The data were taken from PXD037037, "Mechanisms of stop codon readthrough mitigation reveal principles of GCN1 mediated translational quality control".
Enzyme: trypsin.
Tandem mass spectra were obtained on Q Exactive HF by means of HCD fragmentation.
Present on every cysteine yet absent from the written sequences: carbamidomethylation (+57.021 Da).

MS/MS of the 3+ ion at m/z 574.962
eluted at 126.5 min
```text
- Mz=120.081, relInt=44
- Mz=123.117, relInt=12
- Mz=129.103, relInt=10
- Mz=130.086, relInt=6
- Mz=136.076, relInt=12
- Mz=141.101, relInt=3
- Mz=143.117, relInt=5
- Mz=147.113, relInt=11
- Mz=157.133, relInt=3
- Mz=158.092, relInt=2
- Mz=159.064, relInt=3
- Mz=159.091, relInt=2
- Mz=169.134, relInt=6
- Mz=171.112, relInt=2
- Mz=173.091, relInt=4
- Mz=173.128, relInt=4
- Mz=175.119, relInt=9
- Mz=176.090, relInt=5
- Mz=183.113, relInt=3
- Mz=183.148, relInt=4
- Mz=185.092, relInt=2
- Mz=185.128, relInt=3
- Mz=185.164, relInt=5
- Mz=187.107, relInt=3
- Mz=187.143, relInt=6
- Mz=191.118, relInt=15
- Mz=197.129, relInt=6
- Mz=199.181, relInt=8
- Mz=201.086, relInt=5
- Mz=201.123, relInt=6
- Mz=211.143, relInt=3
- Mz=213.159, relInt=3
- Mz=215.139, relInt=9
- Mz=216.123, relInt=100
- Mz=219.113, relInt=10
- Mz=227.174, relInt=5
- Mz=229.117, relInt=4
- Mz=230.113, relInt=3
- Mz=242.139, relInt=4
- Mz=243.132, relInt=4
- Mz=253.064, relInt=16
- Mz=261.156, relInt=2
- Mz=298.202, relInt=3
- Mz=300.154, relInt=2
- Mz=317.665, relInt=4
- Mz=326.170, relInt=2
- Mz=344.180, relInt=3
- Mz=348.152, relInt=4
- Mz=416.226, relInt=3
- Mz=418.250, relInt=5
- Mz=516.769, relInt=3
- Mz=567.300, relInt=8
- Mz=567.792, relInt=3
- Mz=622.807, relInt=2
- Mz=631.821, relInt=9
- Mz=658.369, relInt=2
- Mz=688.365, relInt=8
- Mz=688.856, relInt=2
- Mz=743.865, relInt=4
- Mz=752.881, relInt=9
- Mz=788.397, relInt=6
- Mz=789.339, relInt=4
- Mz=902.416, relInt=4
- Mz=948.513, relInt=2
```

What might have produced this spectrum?
  FAELETLLGDTDRSR (0.99)

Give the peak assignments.
120.081	immonium F
191.118	a2+
219.113	b2+
752.881	y13++
631.821	y11++
175.119	y1+
688.365	y12++
567.300	y10++
788.397	y14++
418.250	y3+
317.665	y5++
743.865	y13-H2O++
789.339	y7-NH3+
348.152	b3+
902.416	y8-NH3+
516.769	y9++
344.180	LET internal
622.807	y11-H2O++
326.170	LET-H2O internal
158.092	y1-NH3+

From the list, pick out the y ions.
y1, y3, y5, y9, y10, y11, y12, y13 and y14.